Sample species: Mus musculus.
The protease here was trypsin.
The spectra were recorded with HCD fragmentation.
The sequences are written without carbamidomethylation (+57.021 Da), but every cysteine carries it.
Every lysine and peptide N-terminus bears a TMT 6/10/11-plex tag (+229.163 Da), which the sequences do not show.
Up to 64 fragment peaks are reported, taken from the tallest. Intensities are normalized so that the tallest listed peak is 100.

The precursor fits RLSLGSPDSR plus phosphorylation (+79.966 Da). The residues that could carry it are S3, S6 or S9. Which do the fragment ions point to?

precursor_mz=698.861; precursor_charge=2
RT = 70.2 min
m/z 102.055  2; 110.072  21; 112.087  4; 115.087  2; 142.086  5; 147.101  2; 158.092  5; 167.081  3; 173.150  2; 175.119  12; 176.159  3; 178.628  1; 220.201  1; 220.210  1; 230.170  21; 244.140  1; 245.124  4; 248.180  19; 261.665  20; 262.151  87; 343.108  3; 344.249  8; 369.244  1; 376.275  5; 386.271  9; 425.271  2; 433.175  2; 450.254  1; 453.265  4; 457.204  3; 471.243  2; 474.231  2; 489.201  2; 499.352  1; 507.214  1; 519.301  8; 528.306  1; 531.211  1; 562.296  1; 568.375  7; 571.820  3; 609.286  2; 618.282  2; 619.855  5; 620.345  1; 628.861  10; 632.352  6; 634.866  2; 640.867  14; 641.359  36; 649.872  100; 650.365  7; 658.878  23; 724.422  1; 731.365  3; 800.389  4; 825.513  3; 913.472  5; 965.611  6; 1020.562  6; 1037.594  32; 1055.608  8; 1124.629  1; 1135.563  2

Site assignment: S3 (RLS(ph)LGSPDSR). The modification must be on S3, not on S6, to fit y6 at 618.282 and y7 at 731.365. y2 at 262.151, y4 at 474.231 and y7 at 731.365 will fit S3 but will not fit S9.

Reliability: very high, 98%
Assignments: 649.872: prec-H3PO4++, 262.151: y2, 1037.594: b8-H3PO4, 230.170: intact tag, 175.119: y1, 386.271: b1, 519.301: b8-H3PO4++, 568.375: b3-H3PO4, 913.472: y9-H3PO4, 158.092: y1-NH3, 112.087: immonium R-NH3, 800.389: y8-H3PO4, 245.124: y2-NH3, 457.204: y4-NH3, 731.365: y7, 825.513: b6-H3PO4, 474.231: y4, 618.282: y6, 1135.563: b8, 244.140: y2-H2O, 499.352: b2, 1124.629: b9-H3PO4